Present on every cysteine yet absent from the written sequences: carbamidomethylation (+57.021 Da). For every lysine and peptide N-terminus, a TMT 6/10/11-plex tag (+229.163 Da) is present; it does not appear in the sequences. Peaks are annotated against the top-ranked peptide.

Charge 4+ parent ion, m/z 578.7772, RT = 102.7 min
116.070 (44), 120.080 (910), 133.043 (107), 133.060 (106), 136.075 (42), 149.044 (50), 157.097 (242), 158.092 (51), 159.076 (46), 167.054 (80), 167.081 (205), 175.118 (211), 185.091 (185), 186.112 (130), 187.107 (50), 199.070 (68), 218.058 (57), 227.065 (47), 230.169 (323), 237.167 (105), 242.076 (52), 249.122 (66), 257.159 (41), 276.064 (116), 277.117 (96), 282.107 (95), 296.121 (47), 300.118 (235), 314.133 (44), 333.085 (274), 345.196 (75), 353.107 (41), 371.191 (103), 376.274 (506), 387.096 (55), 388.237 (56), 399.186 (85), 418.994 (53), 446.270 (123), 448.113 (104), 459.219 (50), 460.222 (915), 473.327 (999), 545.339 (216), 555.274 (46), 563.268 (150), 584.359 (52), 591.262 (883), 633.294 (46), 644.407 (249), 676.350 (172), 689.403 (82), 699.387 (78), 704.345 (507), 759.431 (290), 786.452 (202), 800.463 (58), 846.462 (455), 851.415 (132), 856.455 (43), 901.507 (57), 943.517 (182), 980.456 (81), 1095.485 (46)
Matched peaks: 376.274 is y1; 473.327 is y2; 237.167 is y2++; 689.403 is y4; 786.452 is y5; 345.196 is b1; 460.222 is b2; 591.262 is b3; 704.345 is b4; 851.415 is b5; 980.456 is b6; 1095.485 is b7; 584.359 is y3-H2O; 563.268 is a3; 676.350 is a4; 157.097 is int PS-CO; 167.081 is int PS-H2O; 185.091 is int PS; 218.058 is int CG; 249.122 is int FE-CO; 276.064 is int DC; 277.117 is int FE; 296.121 is int PSE-H2O; 314.133 is int PSE; 333.085 is int DCG; 399.186 is int DVPS; 448.113 is int DCGD; 120.080 is F immonium; 133.043 is C(cam) immonium; 230.169 is intact tag
Putative peptide: DDMIFEDCGDVPSEPK (confident, 99%)
Chemical formula: C93[13C]8H156N20[15N]2O35S2
Theoretical neutral mass: 2311.0754 Da
Share of listed intensity explained: 69%
Bonds covered: 11 of 15
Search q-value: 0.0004
Protein match: Sodium/potassium-transporting ATPase subunit beta-1 (ATP1B1, P05026)
Protein positions: 119-134
Order taken from the database: C8-V11, S13-E14

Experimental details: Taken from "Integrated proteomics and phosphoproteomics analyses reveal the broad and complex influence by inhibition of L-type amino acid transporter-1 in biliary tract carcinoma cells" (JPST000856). Species sampled: Homo sapiens. Recorded for this sample: strain: KKU-100; material: biliary tract cancer cells; extract: whole proteome. Proteins were digested with trypsin. The peptides were measured on Q Exactive.